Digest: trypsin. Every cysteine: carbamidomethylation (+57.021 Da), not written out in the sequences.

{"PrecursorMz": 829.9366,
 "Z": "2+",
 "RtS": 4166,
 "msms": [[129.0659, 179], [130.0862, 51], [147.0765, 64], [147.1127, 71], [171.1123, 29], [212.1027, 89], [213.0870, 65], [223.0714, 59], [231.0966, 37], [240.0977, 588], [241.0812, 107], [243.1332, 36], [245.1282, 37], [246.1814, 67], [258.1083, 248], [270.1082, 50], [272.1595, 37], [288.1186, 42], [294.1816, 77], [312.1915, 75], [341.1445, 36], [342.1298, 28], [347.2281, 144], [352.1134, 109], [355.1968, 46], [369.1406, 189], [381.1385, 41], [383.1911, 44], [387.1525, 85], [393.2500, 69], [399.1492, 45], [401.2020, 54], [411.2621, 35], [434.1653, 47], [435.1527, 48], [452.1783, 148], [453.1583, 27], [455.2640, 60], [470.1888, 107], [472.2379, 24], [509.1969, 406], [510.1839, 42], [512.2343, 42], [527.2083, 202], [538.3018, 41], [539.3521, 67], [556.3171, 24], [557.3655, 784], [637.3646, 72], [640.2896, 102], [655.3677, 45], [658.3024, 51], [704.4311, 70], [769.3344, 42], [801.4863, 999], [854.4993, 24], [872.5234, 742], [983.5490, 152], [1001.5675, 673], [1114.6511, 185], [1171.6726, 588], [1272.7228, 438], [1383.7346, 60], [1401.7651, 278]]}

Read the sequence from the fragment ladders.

Precursor record: m/z 829.9366 | charge 2+ | neutral mass 1657.859 Da.

y ladder as read from the C-terminus, with water plus a proton (19.018) as the base:
y1 147.1127: +128.0949 = K
y2 246.1814: +99.0687 = V
y3 347.2281: +101.0467 = T
y5 557.3655: +210.1374 = a gap (could be L/I + P, in either order)
y6 704.4311: +147.0656 = F
y7 801.4863: +97.0552 = P
y8 872.5234: +71.0371 = A
y9 1001.5675: +129.0441 = E
y10 1114.6511: +113.0836 = L/I
y11 1171.6726: +57.0215 = G
y12 1272.7228: +101.0502 = T
y13 1401.7651: +129.0423 = E
Last y ion to MH+: 257.10 = a gap (could be A + W, or C(+57.02) + P, or E + Q, in either order)

For the b series, read from the N-terminus and start from a proton (1.007):
b2 258.1083: +257.1010 = a gap (could be A + W, or C(+57.02) + P, or E + Q, in either order)
b3 387.1525: +129.0442 = E
b? 658.3024: +271.1499 = a stretch of undetermined residues

Result: <257.1010>ETGLEAPF<210.1374>TVK, incomplete where a mass is shown. Leu and Ile weigh the same, so both are written L.

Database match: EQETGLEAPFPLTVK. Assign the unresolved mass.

Gap 257.1010 -> EQ (257.101)
Gap 210.1374 -> PL (210.137)
Peptide mass: 1657.856 Da (calculated).

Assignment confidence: 0.99
Explained peaks: 130.0862 [y1-NH3], 147.1127 [y1], 171.1123 [internal GL], 213.0870 [internal ET-H2O], 231.0966 [internal ET], 240.0977 [b2-H2O], 241.0812 [b2-NH3], 243.1332 [internal LE], 245.1282 [internal PF], 246.1814 [y2], 258.1083 [b2], 270.1082 [internal ETG-H2O], 272.1595 [internal TGL], 288.1186 [internal ETG], 294.1816 [internal PLT-H2O], 312.1915 [internal PLT], 347.2281 [y3], 369.1406 [b3-H2O], 387.1525 [b3], 401.2020 [internal ETGL], 411.2621 [internal PLTV], 455.2640 [internal PFPL], 470.1888 [b4-H2O], 527.2083 [b5-H2O], 539.3521 [y5-H2O], 556.3171 [internal PFPLT], 557.3655 [y5], 640.2896 [b6-H2O], 658.3024 [b6], 704.4311 [y6], 769.3344 [b7-H2O], 801.4863 [y7], 872.5234 [y8], 983.5490 [y9-H2O], 1001.5675 [y9], 1114.6511 [y10], 1171.6726 [y11], 1272.7228 [y12], 1401.7651 [y13]